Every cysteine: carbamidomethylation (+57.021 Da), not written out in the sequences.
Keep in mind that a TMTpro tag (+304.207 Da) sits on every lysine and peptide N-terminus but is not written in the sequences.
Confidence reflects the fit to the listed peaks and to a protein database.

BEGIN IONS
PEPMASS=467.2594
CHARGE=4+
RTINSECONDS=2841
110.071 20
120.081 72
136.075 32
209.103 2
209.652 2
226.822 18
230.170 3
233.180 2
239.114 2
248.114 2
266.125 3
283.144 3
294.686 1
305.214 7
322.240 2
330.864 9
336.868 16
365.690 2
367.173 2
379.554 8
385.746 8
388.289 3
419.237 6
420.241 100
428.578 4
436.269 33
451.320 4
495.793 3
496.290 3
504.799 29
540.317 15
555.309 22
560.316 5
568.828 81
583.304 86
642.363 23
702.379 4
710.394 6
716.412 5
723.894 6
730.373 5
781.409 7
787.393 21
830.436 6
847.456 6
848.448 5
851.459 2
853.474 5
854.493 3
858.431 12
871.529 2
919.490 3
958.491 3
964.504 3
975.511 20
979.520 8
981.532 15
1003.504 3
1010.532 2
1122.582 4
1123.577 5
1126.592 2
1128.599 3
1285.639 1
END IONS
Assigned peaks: 385.75 [y3++ +YKR], 871.53 [y4 +T], 436.27 [y4++], 504.80 [y5++ +H], 336.87 [y5+++], 540.32 [y6++ +A], 568.83 [y7++ +G], 379.55 [y7+++], 642.36 [y8++ +F], 428.58 [y8+++], 723.89 [y9++ +Y], 420.24 [b1 +D], 583.30 [b2 +Y], 730.37 [b3 +F], 787.39 [b4 +G], 858.43 [b5 +A], 495.79 [y5-H2O++], 496.29 [y5-NH3++], 560.32 [y7-NH3++], 555.31 [a2], 702.38 [a3], 830.44 [a5], 209.10 [int. AH], 239.11 [int. HT], 266.13 [int. GAH], 367.17 [int. GAHT], 110.07 [H immonium], 120.08 [F immonium], 136.08 [Y immonium], 305.21 [whole tag]
Candidate: DYFGAHTYKR
Certainty: confident
Mods: only the fixed ones | Calculated monoisotopic mass: 1865.0081 Da | Error: +0.2 ppm | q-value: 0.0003 | Stretches of unproven order: Y8-R10

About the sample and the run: Cleavage enzyme: trypsin. The measurements were made on Orbitrap Fusion Lumos.